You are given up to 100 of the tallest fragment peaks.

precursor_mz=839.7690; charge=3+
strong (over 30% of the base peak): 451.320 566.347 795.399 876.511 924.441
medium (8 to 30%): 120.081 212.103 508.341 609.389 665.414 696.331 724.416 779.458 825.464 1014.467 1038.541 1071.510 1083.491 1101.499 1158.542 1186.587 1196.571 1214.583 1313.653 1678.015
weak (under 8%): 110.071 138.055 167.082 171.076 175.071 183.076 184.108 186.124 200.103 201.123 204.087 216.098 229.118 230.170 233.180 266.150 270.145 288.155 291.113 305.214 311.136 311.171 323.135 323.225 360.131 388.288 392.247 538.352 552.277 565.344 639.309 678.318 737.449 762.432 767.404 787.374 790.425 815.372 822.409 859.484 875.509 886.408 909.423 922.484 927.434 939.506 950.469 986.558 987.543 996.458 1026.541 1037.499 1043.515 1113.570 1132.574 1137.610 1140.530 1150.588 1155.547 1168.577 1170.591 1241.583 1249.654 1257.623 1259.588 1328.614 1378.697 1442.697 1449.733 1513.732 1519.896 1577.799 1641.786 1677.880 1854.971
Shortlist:
- SSLATM(+15.99)AHAQSLVEAQPNVDK(+304.21) (almost certain)
Calculated monoisotopic mass: 2516.2865 Da
Intensity explained: 53%
Bonds covered: 16 of 20
Protein: 2-oxoglutarate dehydrogenase complex component E1 (Ogdh, Q5XI78)
Taxon: Rattus norvegicus
Neutral mass: 2516.285 Da
Fragment annotation: y1 (451.320); y2 (566.347); y3 (665.414); y4 (779.458); y5 (876.511); b2 (175.071); b3 (288.155); b7 (678.318); b8 (815.372); b9 (886.408); b10 (1014.467); b11 (1101.499); b12 (1214.583); b13 (1313.653); b14 (1442.697); b15 (1513.732); b16 (1641.786); y4-NH3 (762.432); y5-NH3 (859.484); y6-H2O (986.558); y6-NH3 (987.543); b3-H2O (270.145); b9-CH4SO (822.409); b10-CH4SO (950.469); b10-H2O (996.458); b11-CH4SO (1037.499); b11-H2O (1083.491); b12-CH4SO (1150.588); b12-H2O (1196.571); b13-CH4SO (1249.654); b14-CH4SO (1378.697); b15-CH4SO (1449.733); b16-CH4SO (1577.799); a8 (787.374); a12 (1186.587); internal PN-CO (184.108); internal AQ (200.103); internal SL (201.123); internal PN (212.103); internal QS (216.098); internal VE (229.118); internal PNV (311.171); H immonium (110.071); tag ion (305.214)

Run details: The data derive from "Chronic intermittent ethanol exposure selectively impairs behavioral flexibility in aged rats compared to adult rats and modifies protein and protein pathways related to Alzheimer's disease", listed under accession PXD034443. The sample was taken from Rattus norvegicus. Recorded for this sample: material: hippocampus; time: young adult (8 weeks old at start); tmt mix: ethanol gavage and water gavage rats; fraction: 13. The proteins had been digested by trypsin. Measured on Q Exactive HF.